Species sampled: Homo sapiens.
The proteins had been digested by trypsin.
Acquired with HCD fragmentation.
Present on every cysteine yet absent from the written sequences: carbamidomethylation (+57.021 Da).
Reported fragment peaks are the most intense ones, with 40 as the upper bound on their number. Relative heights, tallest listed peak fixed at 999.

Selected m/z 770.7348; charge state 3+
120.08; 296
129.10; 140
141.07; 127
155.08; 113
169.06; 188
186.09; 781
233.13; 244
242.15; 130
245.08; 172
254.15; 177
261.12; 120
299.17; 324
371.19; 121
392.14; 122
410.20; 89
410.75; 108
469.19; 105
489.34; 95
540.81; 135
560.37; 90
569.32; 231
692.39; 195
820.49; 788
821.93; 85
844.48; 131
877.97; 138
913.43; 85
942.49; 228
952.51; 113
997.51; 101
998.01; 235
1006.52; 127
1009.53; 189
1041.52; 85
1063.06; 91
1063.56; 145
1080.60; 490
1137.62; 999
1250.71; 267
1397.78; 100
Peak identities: 1137.62: y10, 820.49: y7, 186.09: b2, 1080.60: y9, 299.17: b3, 120.08: imm. F, 1250.71: y11, 233.13: internal-PY-CO, 998.01: y17-NH3(2+), 569.32: y10(2+), 942.49: y16(2+), 169.06: b2-NH3, 245.08: internal-DQ(+0.98), 1063.56: y18(2+) M+1, 129.10: y1-H2O, 877.97: y15(2+), 540.81: y9(2+), 242.15: internal-LQ, 1006.52: y17(2+), 392.14: internal-DQ(+0.98)F, 371.19: internal-LQE, 261.12: internal-PY, 155.08: internal-GP, 410.75: y7(2+), 997.51: y17-H2O(2+), 1397.78: y12, 489.34: y4, 1063.06: y18(2+), 560.37: y5, 410.20: b4-NH3, 913.43: b8
Assignment: ANLQELDQ(+0.98)FLGPYPYATLKK
Estimated probability: 0.98
Error: -5.1 ppm; Bonds covered: 11 of 19; Protein match: Protein AAR2 homolog (AAR2, Q9Y312); Residues whose order the peaks leave open: A1-N2, L6-Q8, P12-Y13, P14-Y15, T17-K20